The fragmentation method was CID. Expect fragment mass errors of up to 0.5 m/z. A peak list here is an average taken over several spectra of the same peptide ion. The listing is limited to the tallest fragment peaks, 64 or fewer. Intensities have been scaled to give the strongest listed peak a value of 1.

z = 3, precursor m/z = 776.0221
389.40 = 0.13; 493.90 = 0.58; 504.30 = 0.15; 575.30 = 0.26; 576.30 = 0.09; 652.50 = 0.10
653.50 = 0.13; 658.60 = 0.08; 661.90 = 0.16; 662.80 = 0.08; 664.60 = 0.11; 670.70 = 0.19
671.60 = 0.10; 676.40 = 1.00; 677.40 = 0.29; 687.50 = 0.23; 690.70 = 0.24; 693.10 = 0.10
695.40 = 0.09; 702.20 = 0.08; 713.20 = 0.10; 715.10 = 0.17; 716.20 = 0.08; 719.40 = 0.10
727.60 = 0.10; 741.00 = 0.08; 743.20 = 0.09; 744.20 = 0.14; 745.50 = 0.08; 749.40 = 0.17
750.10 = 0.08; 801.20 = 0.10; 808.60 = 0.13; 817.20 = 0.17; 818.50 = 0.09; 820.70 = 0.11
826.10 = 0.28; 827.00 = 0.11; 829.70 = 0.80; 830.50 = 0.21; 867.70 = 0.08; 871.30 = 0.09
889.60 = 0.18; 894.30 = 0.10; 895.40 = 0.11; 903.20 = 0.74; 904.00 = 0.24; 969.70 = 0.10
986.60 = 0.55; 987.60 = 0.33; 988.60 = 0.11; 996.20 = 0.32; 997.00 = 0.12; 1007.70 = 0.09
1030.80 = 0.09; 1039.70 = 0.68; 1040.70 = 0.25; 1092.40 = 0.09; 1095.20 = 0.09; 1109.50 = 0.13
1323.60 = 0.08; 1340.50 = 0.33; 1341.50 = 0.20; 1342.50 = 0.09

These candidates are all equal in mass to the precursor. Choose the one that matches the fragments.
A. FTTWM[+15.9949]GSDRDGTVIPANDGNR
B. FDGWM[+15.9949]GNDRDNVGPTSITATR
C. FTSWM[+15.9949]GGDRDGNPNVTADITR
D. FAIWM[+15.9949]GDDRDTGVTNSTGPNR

Chosen: C (FTSWM[+15.9949]GGDRDGNPNVTADITR). For the b and y ions, the match counts are 7 for A, 7 for B, 18 for C and 4 for D.

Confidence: very high
Assigned peaks: 389.40 -> y3, 493.90 -> y9^2, 504.30 -> y4, 575.30 -> y5, 576.30 -> y5+i, 661.90 -> b12-18^2, 664.60 -> y18^3, 670.70 -> b12^2, 676.40 -> y6, 677.40 -> y6+i, 715.10 -> y13^2, 719.40 -> b13^2, 801.20 -> y15^2, 826.10 -> b15^2, 829.70 -> y16^2, 889.60 -> y8, 903.20 -> y17^2, 969.70 -> b18^2, 986.60 -> y9, 987.60 -> y9+i, 996.20 -> y18^2, 1039.70 -> y19^2, 1323.60 -> b12-17, 1340.50 -> b12, 1341.50 -> b12+i